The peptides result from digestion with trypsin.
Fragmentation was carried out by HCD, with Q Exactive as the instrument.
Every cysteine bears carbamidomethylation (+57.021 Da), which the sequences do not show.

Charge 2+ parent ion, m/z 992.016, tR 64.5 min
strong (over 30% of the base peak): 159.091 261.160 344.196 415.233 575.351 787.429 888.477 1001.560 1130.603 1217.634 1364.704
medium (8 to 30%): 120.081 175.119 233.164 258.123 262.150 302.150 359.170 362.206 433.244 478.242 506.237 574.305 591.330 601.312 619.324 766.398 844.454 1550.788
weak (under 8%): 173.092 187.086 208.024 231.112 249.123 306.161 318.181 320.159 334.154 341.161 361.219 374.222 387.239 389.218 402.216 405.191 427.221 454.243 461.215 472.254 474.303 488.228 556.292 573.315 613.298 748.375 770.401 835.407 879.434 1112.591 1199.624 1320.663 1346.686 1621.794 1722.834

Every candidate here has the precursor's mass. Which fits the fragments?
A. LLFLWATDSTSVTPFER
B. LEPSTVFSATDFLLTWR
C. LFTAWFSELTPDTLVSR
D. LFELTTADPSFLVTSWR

C - LFTAWFSELTPDTLVSR. b and y ions matched: 1 for A, 2 for B, 17 for C and 2 for D.

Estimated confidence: 99%
Peak assignments:
120.081 F immonium
159.091 W immonium
173.092 int(TA)
175.119 y1
231.112 int(FT-H2O)
233.164 a2
249.123 int(FT)
258.123 int(AW)
261.160 b2
262.150 y2
302.150 int(FTA-H2O)
306.161 int(WF-CO)
320.159 int(FTA)
334.154 int(WF)
341.161 int(TAW-H2O)
344.196 b3-H2O
359.170 int(TAW)
361.219 y3
362.206 b3
405.191 int(AWF)
415.233 b4-H2O
427.221 int(LTPD)
433.244 b4
474.303 y4
506.237 int(FTAW)
575.351 y5
591.330 a5
601.312 b5-H2O
619.324 b5
748.375 b6-H2O
766.398 b6
770.401 y7-NH3
787.429 y7
835.407 b7-H2O
888.477 y8
1001.560 y9
1112.591 y10-H2O
1130.603 y10
1199.624 y11-H2O
1217.634 y11
1346.686 y12-H2O
1364.704 y12
1550.788 y13